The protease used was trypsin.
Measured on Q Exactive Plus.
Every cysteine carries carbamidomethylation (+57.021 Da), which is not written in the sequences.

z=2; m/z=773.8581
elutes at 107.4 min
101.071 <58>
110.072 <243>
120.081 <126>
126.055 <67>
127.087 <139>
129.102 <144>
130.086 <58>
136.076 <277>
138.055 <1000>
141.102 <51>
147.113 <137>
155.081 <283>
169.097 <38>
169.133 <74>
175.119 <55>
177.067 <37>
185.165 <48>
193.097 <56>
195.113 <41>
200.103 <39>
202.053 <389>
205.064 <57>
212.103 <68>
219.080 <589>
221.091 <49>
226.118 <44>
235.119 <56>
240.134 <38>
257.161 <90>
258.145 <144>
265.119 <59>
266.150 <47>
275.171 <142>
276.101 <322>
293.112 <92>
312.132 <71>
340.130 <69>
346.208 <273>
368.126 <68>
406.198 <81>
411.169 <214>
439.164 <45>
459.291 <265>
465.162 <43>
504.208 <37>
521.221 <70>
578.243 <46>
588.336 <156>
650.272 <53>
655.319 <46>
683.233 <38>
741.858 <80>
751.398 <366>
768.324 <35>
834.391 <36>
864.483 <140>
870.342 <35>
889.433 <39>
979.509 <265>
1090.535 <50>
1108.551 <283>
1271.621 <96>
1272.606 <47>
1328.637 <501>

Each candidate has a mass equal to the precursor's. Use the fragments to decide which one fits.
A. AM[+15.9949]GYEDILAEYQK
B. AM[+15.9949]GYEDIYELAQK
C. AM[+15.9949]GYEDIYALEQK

The answer is AM[+15.9949]GYEDIYELAQK, option B. Number of matched b and y ions: 12 for A, 15 for B and 13 for C.

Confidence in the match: very high
Assigned peaks:
- imm. Q, 101.071
- y1-H2O, 129.102
- y1-NH3, 130.086
- imm. Y, 136.076
- y1, 147.113
- b2-CH4SO, 155.081
- int(GY-CO), 193.097
- int(AQ), 200.103
- int(M[+15.9949]G), 205.064
- b3-CH4SO, 212.103
- b2, 219.080
- int(GY), 221.091
- y2-H2O, 257.161
- y2-NH3, 258.145
- int(YE-CO), 265.119
- y2, 275.171
- b3, 276.101
- int(YE), 293.112
- y3, 346.208
- int(M[+15.9949]GY), 368.126
- int(IYE), 406.198
- a4, 411.169
- b4, 439.164
- y4, 459.291
- int(GYED), 465.162
- b5-CH4SO, 504.208
- int(YEDI), 521.221
- y5, 588.336
- b6, 683.233
- precursor-CH4SO(2+), 741.858
- y6, 751.398
- y7, 864.483
- y8, 979.509
- y9-H2O, 1090.535
- y9, 1108.551
- y10, 1271.621
- y11, 1328.637